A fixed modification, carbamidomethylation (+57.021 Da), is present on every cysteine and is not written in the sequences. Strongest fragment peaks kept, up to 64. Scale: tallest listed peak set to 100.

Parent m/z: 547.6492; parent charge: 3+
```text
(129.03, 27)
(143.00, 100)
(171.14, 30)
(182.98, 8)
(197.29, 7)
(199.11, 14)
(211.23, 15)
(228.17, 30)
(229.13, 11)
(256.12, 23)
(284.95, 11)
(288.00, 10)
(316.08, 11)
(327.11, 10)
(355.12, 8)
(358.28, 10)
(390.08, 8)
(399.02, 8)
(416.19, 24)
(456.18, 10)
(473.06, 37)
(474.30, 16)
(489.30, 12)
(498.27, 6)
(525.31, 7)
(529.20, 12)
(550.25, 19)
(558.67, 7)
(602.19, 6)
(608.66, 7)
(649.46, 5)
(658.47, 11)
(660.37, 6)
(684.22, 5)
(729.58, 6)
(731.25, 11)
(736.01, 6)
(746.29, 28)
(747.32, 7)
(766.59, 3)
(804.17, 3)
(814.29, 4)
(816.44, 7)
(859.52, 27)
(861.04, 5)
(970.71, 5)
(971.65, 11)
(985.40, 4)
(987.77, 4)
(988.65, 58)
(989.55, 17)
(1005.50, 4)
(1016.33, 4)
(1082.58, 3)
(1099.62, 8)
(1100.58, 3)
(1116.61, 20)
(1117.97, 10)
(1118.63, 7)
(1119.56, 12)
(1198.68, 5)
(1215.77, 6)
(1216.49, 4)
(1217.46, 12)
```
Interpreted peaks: y(3) = 416.19, y(6) = 746.29, y(7) = 859.52, y(8) = 988.65, y(9) = 1116.61, y(10) = 1215.77, y(10)++ = 608.66, y(13)++ = 736.01, b(2) = 171.14, b(3) = 228.17, b(6) = 525.31, y(1)-H2O = 129.03, y(9)-NH3 = 1099.62, y(10)-NH3 = 1198.68, a(2) = 143.00, b(4) or b(7)++ = 327.11, y(6) isotope = 747.32, y(8) isotope = 989.55, y(9)-NH3 isotope = 1100.58
Proposed peptide: GLGVVVQELSNELRK
Probability correct: 0.99
PTMs: none
Matched intensity: 50%
Backbone bonds with an ion: 8 of 14
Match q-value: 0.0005
Taxon: Danio rerio
Order taken from the database: G1-L2, S10-E12, L13-K15

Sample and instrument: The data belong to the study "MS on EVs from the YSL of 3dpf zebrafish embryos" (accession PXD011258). Sample origin: Danio rerio. Proteolysis: trypsin. Instrument: LTQ Orbitrap; fragmentation: HCD. Expect fragment mass errors of up to 0.5 m/z.